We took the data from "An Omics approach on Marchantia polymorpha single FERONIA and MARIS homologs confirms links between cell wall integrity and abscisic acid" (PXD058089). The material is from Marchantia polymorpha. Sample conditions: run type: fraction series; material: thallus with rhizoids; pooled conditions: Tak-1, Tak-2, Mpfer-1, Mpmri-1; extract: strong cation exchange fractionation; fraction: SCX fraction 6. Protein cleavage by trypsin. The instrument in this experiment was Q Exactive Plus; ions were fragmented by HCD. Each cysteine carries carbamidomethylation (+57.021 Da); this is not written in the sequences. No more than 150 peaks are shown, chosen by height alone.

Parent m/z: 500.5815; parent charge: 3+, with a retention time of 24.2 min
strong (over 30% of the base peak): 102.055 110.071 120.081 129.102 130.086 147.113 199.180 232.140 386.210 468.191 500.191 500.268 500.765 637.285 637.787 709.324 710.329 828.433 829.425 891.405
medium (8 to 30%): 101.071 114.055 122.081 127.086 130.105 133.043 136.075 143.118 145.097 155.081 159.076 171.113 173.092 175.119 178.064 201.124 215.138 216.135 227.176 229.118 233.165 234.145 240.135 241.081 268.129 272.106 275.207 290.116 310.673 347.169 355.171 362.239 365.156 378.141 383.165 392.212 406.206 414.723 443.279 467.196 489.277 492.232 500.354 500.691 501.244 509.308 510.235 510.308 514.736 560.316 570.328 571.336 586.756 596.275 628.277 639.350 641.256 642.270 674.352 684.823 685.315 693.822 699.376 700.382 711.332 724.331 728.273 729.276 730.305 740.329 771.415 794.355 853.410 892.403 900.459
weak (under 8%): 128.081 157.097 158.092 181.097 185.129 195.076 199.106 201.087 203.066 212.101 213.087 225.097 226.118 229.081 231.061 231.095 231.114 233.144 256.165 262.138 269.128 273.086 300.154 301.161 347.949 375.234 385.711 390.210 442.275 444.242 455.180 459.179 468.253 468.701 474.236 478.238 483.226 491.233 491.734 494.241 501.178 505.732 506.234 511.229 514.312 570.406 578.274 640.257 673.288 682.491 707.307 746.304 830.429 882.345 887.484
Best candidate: LLTGSHPSEADSASK
Probability: 0.99
PTMs: none; Formula: C62H102N18O25; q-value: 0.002; Taxon: Marchantia polymorpha; Neutral mass: 1498.723 Da; Order not shown by the fragments: G4-S5, A10-D11, S12-A13
Peak labels:
| m/z | ion |
|---|---|
| 129.102 | y1-H2O |
| 199.180 | a2 |
| 891.405 | y9 |
| 637.285 | y13²⁺ |
| 147.113 | y1 |
| 130.086 | y1-NH3 |
| 102.055 | imm(E) |
| 110.071 | imm(H) |
| 637.787 | y13²⁺+i |
| 227.176 | b2 |
| 216.135 | y2-H2O |
| 234.145 | y2 |
| 383.165 | internal TGSH |
| 892.403 | y9+i |
| 392.212 | y4 |
| 693.822 | y14²⁺ |
| 684.823 | y14-H2O²⁺ |
| 628.277 | y13-H2O²⁺ |
| 794.355 | y8 |
| 514.736 | y10²⁺ |
| 130.105 | y1-H2O+i |
| 685.315 | y14-NH3²⁺ |
| 586.756 | y12²⁺ |
| 578.274 | y6 |
| 707.307 | y7 |
| 506.234 | y10-H2O²⁺+i |
| 505.732 | y10-H2O²⁺ |
Likely also present: TAGPNANSLR, charge 2, m/z 500.76; its peaks: b2 173.092, y1 175.119, y3 375.234, y4 489.277, y5 560.316, y6 674.352, y7 771.415, y8 828.433